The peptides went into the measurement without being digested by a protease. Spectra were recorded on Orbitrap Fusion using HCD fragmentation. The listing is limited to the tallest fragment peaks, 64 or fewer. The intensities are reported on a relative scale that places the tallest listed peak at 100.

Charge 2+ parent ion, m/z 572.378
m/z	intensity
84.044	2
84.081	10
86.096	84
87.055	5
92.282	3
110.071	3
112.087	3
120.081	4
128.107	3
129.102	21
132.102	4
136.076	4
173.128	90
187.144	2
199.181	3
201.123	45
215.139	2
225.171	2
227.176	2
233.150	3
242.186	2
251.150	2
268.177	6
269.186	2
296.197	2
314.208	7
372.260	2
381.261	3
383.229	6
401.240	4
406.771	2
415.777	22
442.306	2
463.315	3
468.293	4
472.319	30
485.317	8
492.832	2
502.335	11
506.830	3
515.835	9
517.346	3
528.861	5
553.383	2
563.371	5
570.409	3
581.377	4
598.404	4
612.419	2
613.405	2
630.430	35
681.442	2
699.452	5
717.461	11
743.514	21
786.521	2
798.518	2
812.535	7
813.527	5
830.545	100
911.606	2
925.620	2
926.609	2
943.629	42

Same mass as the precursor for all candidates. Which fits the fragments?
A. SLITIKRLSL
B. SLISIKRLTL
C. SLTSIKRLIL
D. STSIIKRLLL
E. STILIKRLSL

SLISIKRLTL (B).

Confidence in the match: high, 99%
Marked peaks: 132.10 y1 | 233.15 y2 | 502.34 y4 | 630.43 y5 | 743.51 y6 | 372.26 y6(2+) | 830.55 y7 | 415.78 y7(2+) | 943.63 y8 | 472.32 y8(2+) | 528.86 y9(2+) | 201.12 b2 | 314.21 b3 | 401.24 b4 | 798.52 b7 | 911.61 b8 | 506.83 b9(2+) | 215.14 y2-18 | 612.42 y5-18 | 613.41 y5-17 | 812.54 y7-18 | 813.53 y7-17 | 406.77 y7-18(2+) | 925.62 y8-18 | 926.61 y8-17 | 463.32 y8-18(2+) | 296.20 b3-18 | 383.23 b4-18 | 173.13 a2 | 563.37 precursor-18(2+) | 199.18 int. LI-28 | 227.18 int. LI | 242.19 int. IK | 485.32 int. SIKR | 84.08 imm(K-17) | 86.10 imm(L/I) | 112.09 imm(R-17)